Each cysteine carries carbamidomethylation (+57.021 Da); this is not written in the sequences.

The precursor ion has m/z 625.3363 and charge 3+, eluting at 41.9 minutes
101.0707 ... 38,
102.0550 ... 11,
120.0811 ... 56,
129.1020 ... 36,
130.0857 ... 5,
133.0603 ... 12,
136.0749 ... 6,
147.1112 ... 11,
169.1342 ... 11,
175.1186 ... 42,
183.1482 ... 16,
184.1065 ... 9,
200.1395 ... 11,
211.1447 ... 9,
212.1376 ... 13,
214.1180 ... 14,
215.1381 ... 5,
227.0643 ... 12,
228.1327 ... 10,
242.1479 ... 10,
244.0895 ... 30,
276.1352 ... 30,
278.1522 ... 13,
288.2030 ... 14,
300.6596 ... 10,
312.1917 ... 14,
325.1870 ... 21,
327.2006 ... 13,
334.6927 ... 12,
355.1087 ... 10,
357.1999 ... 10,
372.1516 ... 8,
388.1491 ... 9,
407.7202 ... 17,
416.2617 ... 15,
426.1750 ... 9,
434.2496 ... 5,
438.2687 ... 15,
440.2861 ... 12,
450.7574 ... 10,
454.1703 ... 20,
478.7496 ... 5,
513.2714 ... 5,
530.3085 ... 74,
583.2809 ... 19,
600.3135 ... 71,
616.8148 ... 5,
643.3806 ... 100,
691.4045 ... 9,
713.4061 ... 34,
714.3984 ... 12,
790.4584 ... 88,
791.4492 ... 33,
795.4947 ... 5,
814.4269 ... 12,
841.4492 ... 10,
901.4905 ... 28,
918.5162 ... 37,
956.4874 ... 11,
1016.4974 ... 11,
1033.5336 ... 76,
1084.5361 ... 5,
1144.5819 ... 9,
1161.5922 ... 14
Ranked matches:
1) M(ox)KPINIQDQFLNQIR (99%)
PTMs: oxidation on M1
Molecular formula: C82H136N24O24S
Calculated mass: 1872.9880 Da
Bond coverage: 11 of 14
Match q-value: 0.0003
Neutral mass: 1872.987 Da
Residues whose order the peaks leave open: M1-K2, P3-N5
What each peak is: y1 at 175.12, y2 at 288.20, y3 at 416.26, y4 at 530.31, y5 at 643.38, y6 at 790.46, y7 at 918.52, y8 at 1033.53, y9 at 1161.59, b2 at 276.14, b5 at 600.31, b5++ at 300.66, b6 at 713.41, b6++ at 357.20, b7 at 841.45, b8 at 956.49, b8++ at 478.75, b9 at 1084.54, y4-NH3 at 513.27, y7-NH3 at 901.49, y8-NH3 at 1016.50, y9-NH3 at 1144.58, b2-CH4SO at 212.14, b5-NH3 at 583.28, internal PI-CO at 183.15, internal IN-CO at 200.14, internal PI at 211.14, internal IN at 228.13, internal IQ at 242.15, internal QD at 244.09, internal PIN at 325.19, internal QDQ at 372.15, internal PINI at 438.27, immonium Q at 101.07, immonium F at 120.08

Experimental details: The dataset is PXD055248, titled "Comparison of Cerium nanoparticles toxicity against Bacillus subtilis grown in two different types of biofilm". organism=Bacillus subtilis. The study compares the proteome of Bacillus subtilis grown in two biofilm modes, pellicle biofilm and swarming, and the bacterial response to cerium oxide and SiO2 nanoparticles at high and low concentrations in each mode. Shotgun proteomics was used to find differences linked to growth mode, such as sporulation, and to nanoparticle exposure, such as iron homeostasis. Sample details: strain: NCIB3610. The peptides result from digestion with trypsin. Measurements were performed with Q Exactive as the instrument.